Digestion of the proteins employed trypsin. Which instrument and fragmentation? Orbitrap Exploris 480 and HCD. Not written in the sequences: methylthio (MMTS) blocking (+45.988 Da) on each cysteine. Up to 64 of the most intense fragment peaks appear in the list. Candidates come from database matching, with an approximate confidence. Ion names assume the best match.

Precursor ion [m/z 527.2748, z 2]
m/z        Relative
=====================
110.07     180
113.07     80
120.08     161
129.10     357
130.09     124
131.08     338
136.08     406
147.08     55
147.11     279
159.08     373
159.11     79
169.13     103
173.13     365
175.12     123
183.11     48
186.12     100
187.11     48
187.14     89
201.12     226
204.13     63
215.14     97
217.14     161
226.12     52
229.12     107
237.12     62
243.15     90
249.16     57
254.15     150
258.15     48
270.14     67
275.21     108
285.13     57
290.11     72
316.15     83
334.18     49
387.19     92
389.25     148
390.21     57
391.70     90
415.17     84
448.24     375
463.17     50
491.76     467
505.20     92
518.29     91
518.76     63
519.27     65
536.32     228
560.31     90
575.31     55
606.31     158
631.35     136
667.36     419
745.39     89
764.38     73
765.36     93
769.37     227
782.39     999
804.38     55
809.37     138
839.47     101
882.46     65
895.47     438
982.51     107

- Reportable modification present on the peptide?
  Nope.

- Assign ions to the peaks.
  y1 at 147.11 | y2 at 275.21 | y3 at 389.25 | y4 at 536.32 | y5 at 667.36 | y5^2 at 334.18 | y6 at 782.39 | y6^2 at 391.70 | y7 at 895.47 | y7^2 at 448.24 | y8 at 982.51 | y8^2 at 491.76 | b2 at 159.08 | b4 at 387.19 | y1-18 at 129.10 | y1-17 at 130.09 | y6-18 at 764.38 | y6-17 at 765.36 | b3-18 at 254.15 | a2 at 131.08 | precursor-17^2 at 518.76 | internal SL-28 at 173.13 | internal SL-18 at 183.11 | internal SL at 201.12 | internal LD at 229.12 | internal NK at 243.15 | internal SLD at 316.15 | F immonium at 120.08

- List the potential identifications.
  1. ASLDMFNKK (firm)

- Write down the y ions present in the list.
  y1, y2, y3, y4, y5, y6, y7 and y8.

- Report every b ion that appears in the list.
  b2 and b4.

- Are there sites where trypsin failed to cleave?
  The missed-cleavage count is 1, with no cut after K8.